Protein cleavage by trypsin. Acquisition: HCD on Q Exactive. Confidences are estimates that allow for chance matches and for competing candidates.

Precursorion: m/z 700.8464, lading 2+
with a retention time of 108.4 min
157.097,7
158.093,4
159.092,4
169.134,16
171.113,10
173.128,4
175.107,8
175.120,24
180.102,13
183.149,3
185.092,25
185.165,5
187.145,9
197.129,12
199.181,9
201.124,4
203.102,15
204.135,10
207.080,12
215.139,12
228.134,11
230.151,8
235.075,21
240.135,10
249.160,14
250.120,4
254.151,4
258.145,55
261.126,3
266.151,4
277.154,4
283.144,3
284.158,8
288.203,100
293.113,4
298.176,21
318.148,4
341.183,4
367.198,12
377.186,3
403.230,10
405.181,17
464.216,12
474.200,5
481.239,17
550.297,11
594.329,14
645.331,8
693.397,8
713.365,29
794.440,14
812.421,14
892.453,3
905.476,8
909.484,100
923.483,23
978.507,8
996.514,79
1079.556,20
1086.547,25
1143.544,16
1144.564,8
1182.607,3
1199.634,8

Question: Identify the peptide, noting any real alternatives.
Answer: SGIM(ox)SPVYFDLR [0.99]

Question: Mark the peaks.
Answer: int(SP-CO) (157.097), y1-NH3 (158.093), int(PV-CO) (169.134), int(GI) (171.113), y1 (175.120), int(SP) (185.092), int(PV) (197.129), int(M(ox)S-CO) (207.080), a3 (230.151), int(M(ox)S) (235.075), b3-H2O (240.135), b3 (258.145), int(IM(ox)) (261.126), int(SPV-H2O) (266.151), int(SPV) (284.158), y2 (288.203), int(GIM(ox)) (318.148), b4-CH4SO (341.183), a4 (377.186), y3 (403.230), b4 (405.181), b5-H2O (474.200), y4 (550.297), y5 (713.365), y7-NH3 (892.453), y7 (909.484), y8-H2O (978.507), y8 (996.514), y9-CH4SO (1079.556), y9 (1143.544)

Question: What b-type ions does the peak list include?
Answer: b3 and b4.

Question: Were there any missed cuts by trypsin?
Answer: Count: 0.

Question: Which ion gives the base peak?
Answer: m/z 288.203 is y2: the last 2 residues (LR), charge 1+.